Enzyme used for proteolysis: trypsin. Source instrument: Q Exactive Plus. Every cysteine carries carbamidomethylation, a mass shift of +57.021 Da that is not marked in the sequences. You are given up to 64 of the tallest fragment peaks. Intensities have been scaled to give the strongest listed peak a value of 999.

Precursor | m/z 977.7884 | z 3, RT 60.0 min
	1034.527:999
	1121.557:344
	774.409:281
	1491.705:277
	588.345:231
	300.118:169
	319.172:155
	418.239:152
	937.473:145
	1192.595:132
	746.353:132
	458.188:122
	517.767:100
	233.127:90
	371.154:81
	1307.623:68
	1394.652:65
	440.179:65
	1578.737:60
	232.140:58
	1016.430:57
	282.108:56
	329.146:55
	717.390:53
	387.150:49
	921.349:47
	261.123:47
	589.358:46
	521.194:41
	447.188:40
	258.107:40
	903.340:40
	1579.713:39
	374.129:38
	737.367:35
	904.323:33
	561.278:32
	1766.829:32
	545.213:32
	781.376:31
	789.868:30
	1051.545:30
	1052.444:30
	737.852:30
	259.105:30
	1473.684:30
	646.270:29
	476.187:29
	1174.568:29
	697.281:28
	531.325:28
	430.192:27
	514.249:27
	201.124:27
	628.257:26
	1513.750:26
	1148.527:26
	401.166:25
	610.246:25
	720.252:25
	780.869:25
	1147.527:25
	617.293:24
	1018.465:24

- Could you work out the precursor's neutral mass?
  By the relation M = (m/z − 1.00728) × 3, M is 2930.343 Da.

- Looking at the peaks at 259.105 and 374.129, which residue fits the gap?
  The spacing of 115.024 matches aspartate (D), whose residue mass is 115.027.

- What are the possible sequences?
    GNSDFSETTIISTSPSDASPYGEGIVSGR (near certain, 99%)

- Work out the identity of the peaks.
  232.140,y2+
319.172,y3+
418.239,y4+
531.325,y5+
588.345,y6+
717.390,y7+
774.409,y8+
937.473,y9+
1034.527,y10+
517.767,y10++
1121.557,y11+
561.278,y11++
1192.595,y12+
1307.623,y13+
1394.652,y14+
1491.705,y15+
746.353,y15++
1578.737,y16+
789.868,y16++
1766.829,y18+
259.105,b3+
374.129,b4+
521.194,b5+
1052.444,b10+
1473.684,y15-H2O+
780.869,y16-H2O++
720.252,b7-NH3+
921.349,b9-H2O+
1147.527,b11-H2O+
201.124,internal-IS
233.127,internal-PY-CO
261.123,internal-PY
282.108,internal-PSD-H2O
300.118,internal-PSD
371.154,internal-PSDA
387.150,internal-SPSD
447.188,internal-PYGE
458.188,internal-PSDAS
617.293,internal-PYGEGI
781.376,y16-H2O++ isotope
1148.527,b11-H2O+ isotope

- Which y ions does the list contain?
  y2, y3, y4, y5, y6, y7, y8, y9, y10, y11, y12, y13, y14, y15, y16 and y18.

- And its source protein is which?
  Uncharacterized protein (PHATRDRAFT_44488, B7FUA4), residues 347 to 375.